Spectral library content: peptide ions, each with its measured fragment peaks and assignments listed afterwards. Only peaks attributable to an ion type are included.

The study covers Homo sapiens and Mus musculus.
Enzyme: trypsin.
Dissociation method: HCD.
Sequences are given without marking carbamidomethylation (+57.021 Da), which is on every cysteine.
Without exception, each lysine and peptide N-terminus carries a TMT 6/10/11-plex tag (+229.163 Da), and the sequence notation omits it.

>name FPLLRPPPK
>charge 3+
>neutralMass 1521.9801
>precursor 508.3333
# mz	abundance	ion
120.0806	6	imm. F
230.1703	88	whole tag
285.6949	28	y3 2+
334.2216	31	y4 2+
349.2442	22	a1
376.2768	35	y1
377.2393	50	b1
403.7599	6	y5-NH3 2+
428.7846	66	b5 2+
473.3293	50	y2
480.3333	10	PLLR internal
559.3835	7	a3
570.3834	100	y3
573.8834	67	y8 2+
587.3770	42	b3
667.4365	74	y4
700.4599	20	b4
839.5351	17	b5-NH3
Match probability: 99%